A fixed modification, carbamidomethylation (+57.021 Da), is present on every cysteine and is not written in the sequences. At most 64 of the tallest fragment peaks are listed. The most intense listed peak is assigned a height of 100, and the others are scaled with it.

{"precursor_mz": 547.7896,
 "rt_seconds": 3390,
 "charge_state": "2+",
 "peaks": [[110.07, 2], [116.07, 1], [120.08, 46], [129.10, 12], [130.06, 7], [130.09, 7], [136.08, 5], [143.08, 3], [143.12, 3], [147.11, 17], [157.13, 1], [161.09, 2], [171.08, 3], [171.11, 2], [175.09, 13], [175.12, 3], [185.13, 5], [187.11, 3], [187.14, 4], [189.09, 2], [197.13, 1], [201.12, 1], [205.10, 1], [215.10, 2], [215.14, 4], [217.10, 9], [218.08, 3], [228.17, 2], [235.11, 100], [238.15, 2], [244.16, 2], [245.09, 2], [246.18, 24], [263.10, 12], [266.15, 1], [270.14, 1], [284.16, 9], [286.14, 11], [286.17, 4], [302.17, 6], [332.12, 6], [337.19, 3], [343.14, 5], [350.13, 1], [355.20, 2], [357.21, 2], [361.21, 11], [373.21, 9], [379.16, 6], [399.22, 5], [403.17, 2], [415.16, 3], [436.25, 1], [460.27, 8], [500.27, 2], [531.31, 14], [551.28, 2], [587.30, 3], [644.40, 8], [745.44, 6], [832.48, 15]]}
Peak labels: a2 (235.11), immonium F (120.08), y2 (246.18), y1 (147.11), y8 (832.48), y5 (531.31), b2 (263.10), y1-H2O (129.10), int. AVD (286.14), y3 (361.21), int. STL-H2O (284.16), int. STLA (373.21), y4 (460.27), y6 (644.40), y1-NH3 (130.09), int. STL (302.17), b3-H2O (332.12), y7 (745.44), int. LAVD (399.22), int. LA (185.13), int. TL (215.14), int. TLA (286.17), int. TL-CO (187.14), int. ST-H2O (171.08), int. AV-CO (143.12), int. VD-CO (187.11), y2-H2O (228.17), int. ST (189.09), int. AV (171.11), int. ST-CO (161.09), int. VD (215.10), b2-H2O (245.09), int. LA-CO (157.13), b3 (350.13), int. TL-H2O (197.13)
Ranked matches:
1) DFSTLAVDVK, probability 99%
Modifications: none | Precursor error: -0.8 ppm | Share of listed intensity explained: 82% | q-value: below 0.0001 | Order not shown by the fragments: D1-F2

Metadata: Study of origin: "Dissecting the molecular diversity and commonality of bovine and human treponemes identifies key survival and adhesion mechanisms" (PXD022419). Conditions of this sample: material: cell pellet. Digestion enzyme: trypsin. What were the spectra measured on? Q Exactive.